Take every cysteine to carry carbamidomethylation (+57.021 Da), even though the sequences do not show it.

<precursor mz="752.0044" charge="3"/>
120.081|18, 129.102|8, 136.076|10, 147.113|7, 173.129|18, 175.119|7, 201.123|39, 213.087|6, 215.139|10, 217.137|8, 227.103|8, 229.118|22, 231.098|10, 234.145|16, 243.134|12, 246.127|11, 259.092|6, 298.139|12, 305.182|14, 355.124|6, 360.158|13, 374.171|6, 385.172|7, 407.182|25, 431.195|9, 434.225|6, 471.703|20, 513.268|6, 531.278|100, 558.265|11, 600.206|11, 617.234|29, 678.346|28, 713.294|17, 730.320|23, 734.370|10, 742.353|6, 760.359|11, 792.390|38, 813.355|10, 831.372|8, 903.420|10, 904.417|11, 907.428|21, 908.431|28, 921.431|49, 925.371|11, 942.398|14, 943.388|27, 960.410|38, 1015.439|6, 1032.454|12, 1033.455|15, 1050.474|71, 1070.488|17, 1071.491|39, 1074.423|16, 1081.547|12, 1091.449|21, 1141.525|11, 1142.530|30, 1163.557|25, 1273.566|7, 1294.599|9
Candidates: {"CLDNNITEMLEENFPEASK": "99%"}
Modifications: only the fixed ones
Monoisotopic mass: 2252.9929 Da
Mass error: -0.7 ppm
Cleavages seen: 14 of 18
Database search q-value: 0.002
Source protein: Condensin complex subunit 3 (YCG1, Q06680)
Protein's organism: Saccharomyces cerevisiae
Precursor neutral mass: 2252.991 Da
Peptide ends: one end was not made by the enzyme
Fragment annotation:
147.11 y1
234.15 y2
305.18 y3
434.23 y4
531.28 y5
678.35 y6
792.39 y7
921.43 y8
1050.47 y9
1163.56 y10
1294.60 y11
617.23 b5
730.32 b6
831.37 b7
960.41 b8
1091.45 b9
129.10 y1-H2O
513.27 y5-H2O
903.42 y8-H2O
1033.46 y9-NH3
600.21 b5-NH3
713.29 b6-NH3
813.36 b7-H2O
942.40 b8-H2O
943.39 b8-NH3
1074.42 b9-NH3
246.13 a2
201.12 LD-CO internal
213.09 TE-H2O internal
215.14 IT internal
227.10 PE internal
229.12 LD internal
231.10 TE internal
243.13 LE internal
259.09 EE internal
298.14 PEA internal
374.17 FPE internal
385.17 PEAS internal
120.08 imm. F
904.42 y8-H2O 13C

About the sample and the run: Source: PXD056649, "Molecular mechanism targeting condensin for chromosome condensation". The sample comes from Saccharomyces cerevisiae. Proteolytic enzyme: trypsin. Recorded on Orbitrap Fusion Lumos.